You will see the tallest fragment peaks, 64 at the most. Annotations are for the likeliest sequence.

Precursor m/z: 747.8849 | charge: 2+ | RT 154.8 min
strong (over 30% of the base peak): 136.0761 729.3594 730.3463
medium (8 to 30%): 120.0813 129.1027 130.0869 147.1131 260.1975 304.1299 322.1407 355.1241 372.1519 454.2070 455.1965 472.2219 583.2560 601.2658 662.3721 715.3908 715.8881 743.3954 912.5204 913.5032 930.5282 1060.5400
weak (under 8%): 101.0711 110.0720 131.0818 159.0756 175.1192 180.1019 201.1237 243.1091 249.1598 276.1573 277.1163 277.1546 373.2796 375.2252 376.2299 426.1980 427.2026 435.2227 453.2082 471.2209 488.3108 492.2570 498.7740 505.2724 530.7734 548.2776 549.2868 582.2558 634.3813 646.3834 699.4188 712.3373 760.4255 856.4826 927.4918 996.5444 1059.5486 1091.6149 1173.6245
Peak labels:
147.11 y1
260.20 y2
373.28 y3
488.31 y4
646.38 y6
743.40 y7
856.48 y8
913.50 y9
1060.54 y10
530.77 y10++
1173.62 y11
159.08 b2
322.14 b3
435.22 b4
582.26 b5
129.10 y1-H2O
130.09 y1-NH3
996.54 y10-CH4SO
498.77 y10-CH4SO++
304.13 b3-H2O
131.08 a2
136.08 imm Y
Best hit: SAYLM(+15.99)GLN(-17.03)SADLLK - 0.40; other - 0.60
Observed mass: 1493.755 Da

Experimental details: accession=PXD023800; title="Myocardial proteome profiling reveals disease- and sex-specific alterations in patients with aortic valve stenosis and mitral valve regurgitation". The material is from Homo sapiens. Left ventricular myocardial biopsies from patients with aortic valve stenosis, mitral valve regurgitation and healthy donor hearts were profiled by label-free proteomics to find disease- and sex-specific protein changes. Individual samples were measured on an Orbitrap Fusion, and a pooled reference peptide mix from all groups was measured on a Q Exactive HF-X. Sample details: run type: pooled QC; method: Q Exactive HF-X, label-free data-dependent acquisition, unfractionated. Protein cleavage by trypsin. Fragmented by HCD.